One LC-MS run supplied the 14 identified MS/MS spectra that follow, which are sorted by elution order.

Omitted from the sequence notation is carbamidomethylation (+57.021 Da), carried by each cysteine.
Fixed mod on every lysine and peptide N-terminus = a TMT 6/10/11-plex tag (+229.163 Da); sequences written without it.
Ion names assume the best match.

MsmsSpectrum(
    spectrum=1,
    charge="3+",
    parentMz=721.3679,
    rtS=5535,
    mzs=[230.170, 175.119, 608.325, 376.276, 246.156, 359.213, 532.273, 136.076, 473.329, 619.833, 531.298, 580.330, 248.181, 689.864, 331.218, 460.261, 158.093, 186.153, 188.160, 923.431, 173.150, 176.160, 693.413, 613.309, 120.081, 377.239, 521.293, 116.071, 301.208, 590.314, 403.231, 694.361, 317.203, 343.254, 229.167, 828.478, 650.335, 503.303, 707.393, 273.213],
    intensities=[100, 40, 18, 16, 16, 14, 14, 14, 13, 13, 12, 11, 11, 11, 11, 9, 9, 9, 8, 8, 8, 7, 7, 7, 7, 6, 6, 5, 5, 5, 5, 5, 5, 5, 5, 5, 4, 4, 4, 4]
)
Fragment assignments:
  120.081 Imm-F
  136.076 Imm-Y
  158.093 y1-NH3
  175.119 y1
  230.170 intact tag
  331.218 a1
  359.213 b1
  403.231 y3
  460.261 b2
  503.303 a3
  531.298 b3
  532.273 y4
  619.833 y8++
  694.361 b4
  707.393 int. DSFK
  923.431 b6
Call: ETAYNDSFKDEVER picked at isotope +1, probability 99%
Modified residues: only the fixed ones
Molecular formula: C88[13C]8H147N21[15N]2O33
Calculated monoisotopic mass: 2160.0741 Da
Share of listed intensity explained: 58%
Observed mass: 2161.082 Da (M+1 peak)

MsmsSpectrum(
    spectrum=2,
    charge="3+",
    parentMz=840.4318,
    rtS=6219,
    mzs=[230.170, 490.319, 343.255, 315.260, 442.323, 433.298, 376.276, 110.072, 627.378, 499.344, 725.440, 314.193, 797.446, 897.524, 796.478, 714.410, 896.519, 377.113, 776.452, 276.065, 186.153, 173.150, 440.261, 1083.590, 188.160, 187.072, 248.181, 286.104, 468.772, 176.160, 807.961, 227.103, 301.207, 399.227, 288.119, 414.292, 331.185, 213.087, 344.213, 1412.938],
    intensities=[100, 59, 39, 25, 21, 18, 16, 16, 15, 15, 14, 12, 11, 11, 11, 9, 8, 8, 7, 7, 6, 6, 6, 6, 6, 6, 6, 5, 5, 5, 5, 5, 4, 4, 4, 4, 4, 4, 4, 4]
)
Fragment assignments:
  110.072 Imm-H
  187.072 int. GE
  227.103 int. PE
  230.170 intact tag
  276.065 int. CD
  288.119 int. TGE
  314.193 y4++
  315.260 a1
  343.255 b1
  376.276 y1
  377.113 int. TCD
  433.298 y2
  442.323 b2
  490.319 y3
  499.344 b3
  627.378 y4
  714.410 y5
  725.440 b5
  796.478 b6
  797.446 y6-CH4SO
  896.519 y7-CH4SO
  897.524 b7
  1083.590 b9
Call: IVGPEATGETCDVVM[+15.9949]SHGGK picked at isotope +1, probability 99%
Modified residues: oxidation on M15
Molecular formula: C100[13C]8H178N26[15N]2O36S2
Calculated monoisotopic mass: 2517.2609 Da
Share of listed intensity explained: 83%
Observed mass: 2518.274 Da (M+1 peak)

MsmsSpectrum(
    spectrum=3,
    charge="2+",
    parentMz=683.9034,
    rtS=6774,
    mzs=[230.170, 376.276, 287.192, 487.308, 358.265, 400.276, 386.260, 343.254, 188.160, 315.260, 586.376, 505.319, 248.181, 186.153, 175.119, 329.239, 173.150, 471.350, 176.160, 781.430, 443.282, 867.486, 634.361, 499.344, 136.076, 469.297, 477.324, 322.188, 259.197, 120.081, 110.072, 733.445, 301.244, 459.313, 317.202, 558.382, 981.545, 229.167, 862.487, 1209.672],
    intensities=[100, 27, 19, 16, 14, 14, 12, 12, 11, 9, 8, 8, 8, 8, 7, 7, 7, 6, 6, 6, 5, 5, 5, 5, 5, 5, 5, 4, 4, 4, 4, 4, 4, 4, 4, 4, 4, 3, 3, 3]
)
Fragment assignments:
  120.081 Imm-F
  230.170 intact tag
  259.197 a1
  287.192 b1
  358.265 a2
  376.276 y1
  386.260 b2
  459.313 a3
  469.297 b3-H2O
  487.308 b3
  505.319 y2
  558.382 a4
  586.376 b4
  634.361 y3
  733.445 b5
  781.430 y4
  862.487 b6
  981.545 y6
Call: GVTVFEEK, probability 99%
Modified residues: only the fixed ones
Molecular formula: C57[13C]8H105N11[15N]2O18
Calculated monoisotopic mass: 1365.7910 Da
Error: +0.9 ppm
Share of listed intensity explained: 64%
Observed mass: 1365.792 Da

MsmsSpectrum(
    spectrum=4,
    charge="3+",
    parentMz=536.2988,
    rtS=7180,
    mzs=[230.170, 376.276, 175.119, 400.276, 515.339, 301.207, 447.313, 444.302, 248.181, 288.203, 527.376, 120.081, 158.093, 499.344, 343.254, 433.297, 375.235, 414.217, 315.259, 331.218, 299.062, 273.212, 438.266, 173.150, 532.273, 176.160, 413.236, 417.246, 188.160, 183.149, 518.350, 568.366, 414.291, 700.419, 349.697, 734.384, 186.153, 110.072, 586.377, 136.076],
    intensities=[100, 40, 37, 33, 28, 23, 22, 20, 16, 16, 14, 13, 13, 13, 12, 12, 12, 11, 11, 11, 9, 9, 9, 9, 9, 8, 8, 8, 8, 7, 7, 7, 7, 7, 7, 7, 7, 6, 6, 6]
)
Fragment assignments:
  120.081 Imm-F
  158.093 y1-NH3
  175.119 y1
  230.170 intact tag
  273.212 a1
  301.207 b1
  375.235 y3
  400.276 b2
  499.344 b3
  568.366 b4-H2O
  586.377 b4
  700.419 b5
  734.384 y6
Call: AVVSNATPFDTVR picked at isotope +1, probability 99%
Modified residues: only the fixed ones
Molecular formula: C68[13C]4H117N18[15N]O22
Calculated monoisotopic mass: 1604.8725 Da
Share of listed intensity explained: 46%
Observed mass: 1605.875 Da (M+1 peak)

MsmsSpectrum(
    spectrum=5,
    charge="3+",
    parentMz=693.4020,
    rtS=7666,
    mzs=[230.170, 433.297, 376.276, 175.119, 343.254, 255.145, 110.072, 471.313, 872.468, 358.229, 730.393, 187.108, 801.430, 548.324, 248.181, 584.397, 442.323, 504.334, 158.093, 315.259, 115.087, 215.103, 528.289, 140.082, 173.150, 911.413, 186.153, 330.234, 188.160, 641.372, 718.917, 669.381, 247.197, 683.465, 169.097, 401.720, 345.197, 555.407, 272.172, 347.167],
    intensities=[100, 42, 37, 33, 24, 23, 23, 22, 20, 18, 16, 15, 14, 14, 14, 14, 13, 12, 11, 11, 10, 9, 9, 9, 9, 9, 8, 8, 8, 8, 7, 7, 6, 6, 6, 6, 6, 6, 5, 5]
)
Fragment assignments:
  158.093 y1-NH3
  175.119 y1
  230.170 intact tag
  255.145 y2-NH3
  272.172 y2
  315.259 a1
  343.254 b1
  442.323 b2
  528.289 y6
  555.407 b3
  641.372 y7
  669.381 b11++
  718.917 b12++
Call: LVLRPSAPGCGVIAGGAPR picked at isotope +1, probability 90%
Modified residues: only the fixed ones
Molecular formula: C88[13C]4H158N27[15N]O24S
Calculated monoisotopic mass: 2076.1829 Da
Share of listed intensity explained: 41%
Observed mass: 2077.184 Da (M+1 peak)

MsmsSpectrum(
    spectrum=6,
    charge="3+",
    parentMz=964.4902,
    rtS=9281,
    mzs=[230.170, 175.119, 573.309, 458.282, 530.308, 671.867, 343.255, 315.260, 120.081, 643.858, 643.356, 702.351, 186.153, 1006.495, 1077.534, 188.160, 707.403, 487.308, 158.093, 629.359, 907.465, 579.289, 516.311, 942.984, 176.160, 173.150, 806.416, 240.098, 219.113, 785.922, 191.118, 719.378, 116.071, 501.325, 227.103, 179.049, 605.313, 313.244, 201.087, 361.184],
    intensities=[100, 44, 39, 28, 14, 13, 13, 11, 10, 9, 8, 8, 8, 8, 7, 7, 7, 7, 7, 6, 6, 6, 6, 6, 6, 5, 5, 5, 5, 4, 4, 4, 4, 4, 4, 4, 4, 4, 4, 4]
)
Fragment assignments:
  120.081 Imm-F
  158.093 y1-NH3
  175.119 y1
  191.118 int. AF-CO
  201.087 int. EA
  219.113 int. AF
  227.103 int. PE
  230.170 intact tag
  315.260 a1
  343.255 b1
  361.184 y3
  458.282 b2
  487.308 int. EK
  530.308 b5++
  573.309 b3
  579.289 y5
  643.356 b7++
  643.858 b7++ isotope
  671.867 b8++
  702.351 b4
  785.922 b10++
  806.416 y7
  907.465 b12++
  942.984 b13++
  1006.495 y9
  1077.534 y10
Call: IDDEKPEGVENEAAEQVAFADR picked at isotope +1, probability 99%
Modified residues: only the fixed ones
Molecular formula: C118[13C]8H198N30[15N]2O45
Calculated monoisotopic mass: 2889.4398 Da
Share of listed intensity explained: 83%
Observed mass: 2890.449 Da (M+1 peak)

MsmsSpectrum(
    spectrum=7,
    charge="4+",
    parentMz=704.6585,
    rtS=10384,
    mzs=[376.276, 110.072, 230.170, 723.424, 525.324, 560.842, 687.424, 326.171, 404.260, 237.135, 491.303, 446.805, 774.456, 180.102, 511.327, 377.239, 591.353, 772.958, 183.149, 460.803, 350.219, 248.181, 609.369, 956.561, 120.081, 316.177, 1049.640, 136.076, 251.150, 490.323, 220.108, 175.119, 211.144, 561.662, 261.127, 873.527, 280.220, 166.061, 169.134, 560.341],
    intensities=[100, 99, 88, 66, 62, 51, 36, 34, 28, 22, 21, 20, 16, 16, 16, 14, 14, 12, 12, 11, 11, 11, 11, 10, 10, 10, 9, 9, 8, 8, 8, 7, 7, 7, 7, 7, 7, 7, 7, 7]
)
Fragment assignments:
  110.072 Imm-H
  136.076 Imm-Y
  183.149 int. PI-CO
  211.144 int. PI
  230.170 intact tag
  237.135 int. VH
  251.150 int. HL
  261.127 int. LM[+15.9949]
  326.171 int. PID
  350.219 int. VHL
  376.276 y1
  404.260 b3++
  460.803 b4++
  491.303 y2
  525.324 b5++
  560.842 b6++
  609.369 b7++
  687.424 y4
  723.424 b9++
  772.958 b10++
  774.456 y5
  873.527 y6
  956.561 y7-CH4SO
  1049.640 b5
Call: KYGIEAPIDVHLM[+15.9949]VSPVDK picked at isotope +1, probability 98%
Modified residues: oxidation on M13
Molecular formula: C120[13C]12H215N26[15N]3O35S
Calculated monoisotopic mass: 2813.5970 Da
Share of listed intensity explained: 82%
Observed mass: 2814.605 Da (M+1 peak)

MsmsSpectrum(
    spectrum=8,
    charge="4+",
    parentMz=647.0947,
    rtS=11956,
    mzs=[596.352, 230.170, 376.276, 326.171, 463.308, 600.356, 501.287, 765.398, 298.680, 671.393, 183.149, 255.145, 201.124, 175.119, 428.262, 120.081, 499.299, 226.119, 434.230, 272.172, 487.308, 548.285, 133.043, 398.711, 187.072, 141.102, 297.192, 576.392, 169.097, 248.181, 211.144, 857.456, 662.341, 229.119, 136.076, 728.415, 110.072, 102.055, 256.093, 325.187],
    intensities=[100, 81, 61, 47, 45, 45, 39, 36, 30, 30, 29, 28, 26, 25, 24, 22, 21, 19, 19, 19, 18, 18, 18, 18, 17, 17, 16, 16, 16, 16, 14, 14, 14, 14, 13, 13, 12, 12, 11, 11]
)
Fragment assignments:
  102.055 Imm-E
  133.043 Imm-C(cam)
  175.119 y1
  226.119 int. PAG
  230.170 intact tag
  255.145 y2-NH3
  272.172 y2
  298.680 y6++
  325.187 int. VPAG
  428.262 y4
  499.299 y5
  501.287 b3
  596.352 y6
  600.356 b4
  671.393 b5
  728.415 b6
  857.456 b7
Call: AAEVAGECLTGCDLVLVPAGVPR picked at isotope +2, probability 90%
Modified residues: only the fixed ones
Molecular formula: C108[13C]4H188N29[15N]O35S2
Calculated monoisotopic mass: 2582.3399 Da
Share of listed intensity explained: 51%
Observed mass: 2584.350 Da (M+2 peak)

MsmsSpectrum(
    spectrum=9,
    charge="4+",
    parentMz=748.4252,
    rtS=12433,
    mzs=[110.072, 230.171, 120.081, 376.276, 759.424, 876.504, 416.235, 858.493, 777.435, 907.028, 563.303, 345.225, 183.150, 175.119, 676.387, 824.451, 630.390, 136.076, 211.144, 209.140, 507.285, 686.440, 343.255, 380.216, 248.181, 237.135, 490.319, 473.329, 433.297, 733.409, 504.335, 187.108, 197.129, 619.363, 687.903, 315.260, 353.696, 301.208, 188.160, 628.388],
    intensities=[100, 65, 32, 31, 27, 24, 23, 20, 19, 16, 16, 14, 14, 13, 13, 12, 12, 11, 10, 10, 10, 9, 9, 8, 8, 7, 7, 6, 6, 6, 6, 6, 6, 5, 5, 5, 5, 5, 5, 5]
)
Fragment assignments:
  110.072 Imm-H
  120.081 Imm-F
  183.150 int. PL-CO
  197.129 int. VP
  209.140 int. VH-CO
  211.144 int. PL
  230.171 intact tag
  237.135 int. VH
  301.208 b1
  376.276 y1
  416.235 b2
  490.319 y2
  507.285 b7++
  563.303 b3
  676.387 b4
  686.440 y4-CH4SO
  733.409 y4-NH3
  759.424 b5-H2O
  777.435 b5
  824.451 b13-H2O++
  858.493 y18+++
  876.504 b6
Call: ADFLTVHVPLLDDTKDM[+15.9949]INK picked at isotope +2, probability 90%
Modified residues: oxidation on M17
Molecular formula: C126[13C]12H225N28[15N]3O39S
Calculated monoisotopic mass: 2987.6610 Da
Share of listed intensity explained: 76%
Observed mass: 2989.672 Da (M+2 peak)

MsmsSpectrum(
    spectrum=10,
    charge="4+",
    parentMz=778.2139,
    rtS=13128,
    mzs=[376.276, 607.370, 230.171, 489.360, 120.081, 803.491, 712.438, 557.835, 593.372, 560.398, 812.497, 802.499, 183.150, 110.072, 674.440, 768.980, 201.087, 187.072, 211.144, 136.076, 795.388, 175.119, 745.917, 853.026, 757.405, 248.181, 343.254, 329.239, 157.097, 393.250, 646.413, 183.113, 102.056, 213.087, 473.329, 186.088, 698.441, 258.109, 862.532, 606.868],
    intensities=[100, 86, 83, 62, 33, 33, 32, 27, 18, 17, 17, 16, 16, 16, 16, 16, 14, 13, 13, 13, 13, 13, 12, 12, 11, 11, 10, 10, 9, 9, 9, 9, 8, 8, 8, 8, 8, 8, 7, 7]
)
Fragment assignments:
  102.056 Imm-E
  157.097 int. VG
  183.150 int. PI-CO
  186.088 int. AN
  187.072 int. GE
  201.087 int. EA
  211.144 int. PI
  230.171 intact tag
  258.109 int. GEA
  329.239 b1
  376.276 y1
  489.360 y2
  557.835 b6++
  560.398 y3
  607.370 b7++
  674.440 y4
  712.438 b9++
  757.405 b5
  768.980 b10++
  802.499 y6
  803.491 b11-H2O++
  812.497 b11++
  853.026 b12-H2O++
Call: VANQDKVPILSVVGEAEVGANALK picked at isotope +1, probability 99%
Modified residues: only the fixed ones
Molecular formula: C130[13C]12H241N32[15N]3O41
Calculated monoisotopic mass: 3107.8163 Da
Share of listed intensity explained: 75%
Observed mass: 3108.826 Da (M+1 peak)

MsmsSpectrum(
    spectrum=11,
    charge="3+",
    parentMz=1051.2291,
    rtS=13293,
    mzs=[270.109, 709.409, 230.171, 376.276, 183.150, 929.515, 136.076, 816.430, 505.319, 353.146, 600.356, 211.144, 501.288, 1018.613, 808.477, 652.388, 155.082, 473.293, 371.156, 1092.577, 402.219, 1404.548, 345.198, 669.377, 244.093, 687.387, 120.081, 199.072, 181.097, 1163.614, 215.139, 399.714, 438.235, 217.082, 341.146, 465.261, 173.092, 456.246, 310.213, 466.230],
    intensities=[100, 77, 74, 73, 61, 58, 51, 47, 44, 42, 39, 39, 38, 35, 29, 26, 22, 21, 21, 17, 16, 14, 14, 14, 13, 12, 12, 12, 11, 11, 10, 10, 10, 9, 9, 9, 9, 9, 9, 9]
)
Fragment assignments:
  120.081 Imm-F
  136.076 Imm-Y
  155.082 int. PG
  173.092 int. AT
  183.150 int. PI-CO
  199.072 int. SE-H2O
  211.144 int. PI
  215.139 int. TL
  217.082 int. SE
  230.171 intact tag
  244.093 int. DQ
  270.109 int. PGD
  310.213 int. PIV
  341.146 int. DQP
  345.198 b1
  371.156 int. TPGD
  376.276 y1
  402.219 b2
  473.293 a3
  501.288 b3
  505.319 y2
  600.356 b4
  652.388 y3
  669.377 b5-H2O
  687.387 b5
  709.409 y4
  808.477 y5
  816.430 b6
  929.515 b7
  1018.613 y7
  1092.577 b8
  1163.614 b9
Call: DGVVSELYATPGDTLAADQPIVGFEK picked at isotope +1, probability 99%
Modified residues: only the fixed ones
Molecular formula: C136[13C]8H226N30[15N]2O46
Calculated monoisotopic mass: 3149.6538 Da
Share of listed intensity explained: 90%
Observed mass: 3150.665 Da (M+1 peak)

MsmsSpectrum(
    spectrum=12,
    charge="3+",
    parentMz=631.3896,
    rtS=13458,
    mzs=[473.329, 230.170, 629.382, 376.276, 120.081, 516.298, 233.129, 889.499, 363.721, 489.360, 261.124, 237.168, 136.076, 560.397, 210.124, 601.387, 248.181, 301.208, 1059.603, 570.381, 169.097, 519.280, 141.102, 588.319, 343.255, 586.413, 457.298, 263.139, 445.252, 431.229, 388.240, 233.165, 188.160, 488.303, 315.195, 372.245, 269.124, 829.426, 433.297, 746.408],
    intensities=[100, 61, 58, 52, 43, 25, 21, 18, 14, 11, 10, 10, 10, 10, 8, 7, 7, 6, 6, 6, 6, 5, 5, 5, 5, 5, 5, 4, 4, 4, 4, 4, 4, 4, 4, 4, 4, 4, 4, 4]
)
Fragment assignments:
  120.081 Imm-F
  136.076 Imm-Y
  230.170 intact tag
  233.129 int. PY-CO
  237.168 y2++
  261.124 int. PY
  301.208 b1
  376.276 y1
  388.240 b2
  431.229 int. PYIG
  473.329 y2
  488.303 a3
  516.298 b3
  586.413 y3
  601.387 a4
  629.382 b4
  889.499 b6
  1059.603 b8
Call: ASQLPYIGVFLPK picked at isotope +1, probability 99%
Modified residues: only the fixed ones
Molecular formula: C86[13C]8H149N17[15N]2O21
Calculated monoisotopic mass: 1890.1385 Da
Share of listed intensity explained: 78%
Observed mass: 1891.147 Da (M+1 peak)

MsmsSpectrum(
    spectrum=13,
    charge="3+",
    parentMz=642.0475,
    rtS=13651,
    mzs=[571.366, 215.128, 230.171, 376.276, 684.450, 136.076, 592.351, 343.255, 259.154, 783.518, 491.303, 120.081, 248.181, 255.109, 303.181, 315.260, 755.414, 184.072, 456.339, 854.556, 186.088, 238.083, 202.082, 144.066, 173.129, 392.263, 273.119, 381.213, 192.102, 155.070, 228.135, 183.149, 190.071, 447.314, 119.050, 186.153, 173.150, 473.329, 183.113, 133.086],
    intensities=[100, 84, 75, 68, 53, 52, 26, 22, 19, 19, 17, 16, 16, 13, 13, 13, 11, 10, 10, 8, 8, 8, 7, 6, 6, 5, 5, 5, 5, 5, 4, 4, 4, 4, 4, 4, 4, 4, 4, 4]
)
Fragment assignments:
  136.076 Imm-Y
  184.072 int. NS-H2O
  186.088 int. AN
  202.082 int. NS
  230.171 intact tag
  255.109 int. ANS-H2O
  273.119 int. ANS
  315.260 a1
  343.255 b1
  376.276 y1
  456.339 b2
  491.303 y2
  571.366 b3
  592.351 y3
  684.450 b4
  755.414 y4
  783.518 b5
  854.556 b6
Call: LLDIVANSLYTDK picked at isotope +1, probability 99%
Modified residues: only the fixed ones
Molecular formula: C82[13C]8H149N17[15N]2O26
Calculated monoisotopic mass: 1922.1130 Da
Share of listed intensity explained: 69%
Observed mass: 1923.121 Da (M+1 peak)

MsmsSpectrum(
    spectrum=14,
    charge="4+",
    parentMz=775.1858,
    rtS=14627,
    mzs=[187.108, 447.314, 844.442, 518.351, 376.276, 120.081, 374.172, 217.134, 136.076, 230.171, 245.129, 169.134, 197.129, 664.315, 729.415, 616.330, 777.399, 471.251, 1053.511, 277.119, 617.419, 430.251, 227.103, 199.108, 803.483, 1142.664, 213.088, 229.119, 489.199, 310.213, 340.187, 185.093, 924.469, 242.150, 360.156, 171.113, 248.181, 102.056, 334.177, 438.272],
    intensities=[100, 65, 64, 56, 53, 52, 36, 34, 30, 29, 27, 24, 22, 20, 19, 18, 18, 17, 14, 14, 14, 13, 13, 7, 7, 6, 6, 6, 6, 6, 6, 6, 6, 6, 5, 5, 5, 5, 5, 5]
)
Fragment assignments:
  102.056 Imm-E
  120.081 Imm-F
  169.134 int. VP-CO
  171.113 int. LG
  185.093 int. DP-CO
  197.129 int. VP
  199.108 int. TP
  213.088 int. DP
  217.134 int. PF-CO
  227.103 int. PE
  229.119 int. ID
  230.171 intact tag
  242.150 int. LQ
  245.129 int. PF
  277.119 int. FE
  310.213 int. PVL
  340.187 int. PEL
  360.156 int. DPF
  374.172 int. PFE
  376.276 y1
  430.251 b2
  438.272 int. PVLQ
  447.314 y2
  489.199 int. DPFE
  518.351 y3
  616.330 b3
  617.419 y4
  729.415 b4
  803.483 y6
  844.442 b5
  1142.664 y9
Call: AEWIDPFEVVPVLQTPELGEVAAK picked at isotope +2, probability 90%
Modified residues: only the fixed ones
Molecular formula: C139[13C]8H229N29[15N]2O41
Calculated monoisotopic mass: 3094.6996 Da
Share of listed intensity explained: 75%
Observed mass: 3096.714 Da (M+2 peak)

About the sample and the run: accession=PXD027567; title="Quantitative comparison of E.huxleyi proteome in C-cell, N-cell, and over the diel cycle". Biological source: Emiliania huxleyi. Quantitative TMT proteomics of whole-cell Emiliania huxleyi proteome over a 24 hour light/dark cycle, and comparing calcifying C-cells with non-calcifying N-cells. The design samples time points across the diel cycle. Cells sonicated in SDS buffer, FASP/on-filter tryptic digest, TMT labelling, C18 desalting; nanoLC (EASY-nLC 1000, C18, 4 h gradient) on Q Exactive HF. The digestion used trypsin. Fragmentation by HCD; spectra measured on Q Exactive HF.